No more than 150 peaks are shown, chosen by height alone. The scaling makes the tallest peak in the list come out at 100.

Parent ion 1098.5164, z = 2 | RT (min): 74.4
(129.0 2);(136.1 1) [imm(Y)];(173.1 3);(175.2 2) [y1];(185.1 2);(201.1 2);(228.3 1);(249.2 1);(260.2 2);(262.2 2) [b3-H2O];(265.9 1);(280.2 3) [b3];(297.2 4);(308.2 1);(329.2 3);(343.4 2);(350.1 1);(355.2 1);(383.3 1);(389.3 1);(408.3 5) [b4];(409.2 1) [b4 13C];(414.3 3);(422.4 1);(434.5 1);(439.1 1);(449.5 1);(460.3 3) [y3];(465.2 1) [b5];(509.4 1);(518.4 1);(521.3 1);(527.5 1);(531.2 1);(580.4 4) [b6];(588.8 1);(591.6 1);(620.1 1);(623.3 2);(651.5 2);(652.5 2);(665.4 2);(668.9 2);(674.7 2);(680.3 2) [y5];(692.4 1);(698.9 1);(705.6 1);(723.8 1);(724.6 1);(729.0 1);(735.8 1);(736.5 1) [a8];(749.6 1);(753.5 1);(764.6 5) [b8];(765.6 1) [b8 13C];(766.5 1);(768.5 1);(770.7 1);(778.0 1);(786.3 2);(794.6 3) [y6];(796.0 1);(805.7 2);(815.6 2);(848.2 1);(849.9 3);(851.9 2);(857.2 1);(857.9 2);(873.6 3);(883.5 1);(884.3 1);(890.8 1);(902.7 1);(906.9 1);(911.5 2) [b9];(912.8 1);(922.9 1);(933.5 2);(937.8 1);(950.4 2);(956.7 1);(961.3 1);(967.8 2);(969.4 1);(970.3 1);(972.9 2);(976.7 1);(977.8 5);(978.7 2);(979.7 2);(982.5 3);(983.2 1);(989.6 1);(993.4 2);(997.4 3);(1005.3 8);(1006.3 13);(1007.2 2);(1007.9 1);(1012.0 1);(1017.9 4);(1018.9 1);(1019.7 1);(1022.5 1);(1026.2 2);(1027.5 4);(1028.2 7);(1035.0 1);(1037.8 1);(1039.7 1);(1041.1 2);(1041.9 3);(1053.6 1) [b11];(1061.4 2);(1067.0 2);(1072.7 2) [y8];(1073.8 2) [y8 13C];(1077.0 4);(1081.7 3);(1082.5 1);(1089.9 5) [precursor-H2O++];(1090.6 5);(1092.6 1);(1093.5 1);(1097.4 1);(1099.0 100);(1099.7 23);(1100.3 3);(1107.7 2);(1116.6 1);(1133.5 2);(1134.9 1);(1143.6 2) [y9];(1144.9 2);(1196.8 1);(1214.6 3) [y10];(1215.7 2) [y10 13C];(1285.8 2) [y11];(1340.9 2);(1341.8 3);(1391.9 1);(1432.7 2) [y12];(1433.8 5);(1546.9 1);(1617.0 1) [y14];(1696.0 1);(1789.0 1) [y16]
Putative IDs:
#1 AAHQGDALFAAAYDNGYWVR, 0.99
Modifications: none
Calculated monoisotopic mass: 2195.0185 Da
Precursor error: -0.1 ppm
Explained intensity: 15%
Cleavages seen: 13 of 19
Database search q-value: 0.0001
Precursor neutral mass: 2195.018 Da

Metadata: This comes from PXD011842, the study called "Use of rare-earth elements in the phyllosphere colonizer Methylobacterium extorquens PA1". Material from Methylorubrum extorquens PA1 was analysed. Experimental condition: strain: PA1; material: bacterial cells. Proteins were subjected to digestion with trypsin. The measurements used Orbitrap Fusion as the mass spectrometer and HCD for fragmentation. Expect fragment mass errors of up to 0.5 m/z.